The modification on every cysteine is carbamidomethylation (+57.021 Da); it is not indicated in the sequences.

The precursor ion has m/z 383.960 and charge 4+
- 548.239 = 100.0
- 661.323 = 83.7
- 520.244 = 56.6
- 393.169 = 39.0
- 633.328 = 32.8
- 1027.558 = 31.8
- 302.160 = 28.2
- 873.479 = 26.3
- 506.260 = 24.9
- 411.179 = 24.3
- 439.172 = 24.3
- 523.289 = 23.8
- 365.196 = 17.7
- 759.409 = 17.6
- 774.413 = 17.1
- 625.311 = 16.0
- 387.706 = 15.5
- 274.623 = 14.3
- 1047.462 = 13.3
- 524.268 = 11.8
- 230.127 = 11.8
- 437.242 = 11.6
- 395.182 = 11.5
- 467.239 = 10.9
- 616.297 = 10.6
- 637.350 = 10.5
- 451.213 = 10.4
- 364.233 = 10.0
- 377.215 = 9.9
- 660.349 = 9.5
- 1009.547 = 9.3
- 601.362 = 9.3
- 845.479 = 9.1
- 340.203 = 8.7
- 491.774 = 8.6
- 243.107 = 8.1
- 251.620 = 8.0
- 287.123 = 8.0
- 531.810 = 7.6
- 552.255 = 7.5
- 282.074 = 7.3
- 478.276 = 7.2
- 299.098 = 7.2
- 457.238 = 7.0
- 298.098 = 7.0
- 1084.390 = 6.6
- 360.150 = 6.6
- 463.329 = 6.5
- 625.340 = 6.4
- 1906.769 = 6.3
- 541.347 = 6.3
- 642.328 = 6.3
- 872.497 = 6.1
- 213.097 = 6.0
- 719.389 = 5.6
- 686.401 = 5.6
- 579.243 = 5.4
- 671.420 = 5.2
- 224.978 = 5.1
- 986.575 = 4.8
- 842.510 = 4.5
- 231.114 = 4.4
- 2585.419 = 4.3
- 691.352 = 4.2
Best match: HCLHIIVHQFTK
P(correct): 0.99
Modifications: only the fixed ones | Calculated monoisotopic mass: 1531.8082 Da | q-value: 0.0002 | Source protein: Leucine-zipper-like transcriptional regulator 1 (Lztr1, Q9CQ33) | Taxon: Mus musculus | Precursor neutral mass: 1531.811 Da
Explained peaks: [(274.623, "b4^2+"), (298.098, "b2"), (364.233, "internal LHI"), (377.215, "y3-H2O"), (387.706, "b6^2+"), (393.169, "b3-H2O"), (411.179, "b3"), (437.242, "b7^2+"), (478.276, "internal IVHQ"), (506.260, "y4-NH3"), (520.244, "a4"), (523.289, "y4"), (524.268, "internal CLHI"), (548.239, "b4"), (633.328, "a5"), (642.328, "y5-H2O"), (660.349, "y5"), (661.323, "b5"), (759.409, "y6"), (774.413, "b6"), (845.479, "a7"), (872.497, "y7"), (873.479, "b7")]

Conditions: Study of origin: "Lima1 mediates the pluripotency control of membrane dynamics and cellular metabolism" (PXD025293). Sample organism: Mus musculus. Recorded for this sample: treatment: proximity-dependent biotinylation of Lima1 interactors; extract: anti-biotin antibody enrichment of biotinylated peptides. The protease used was trypsin. Which instrument? timsTOF Pro. Processing: isotope clusters collapsed and converted to charge 1; other peaks left as measured.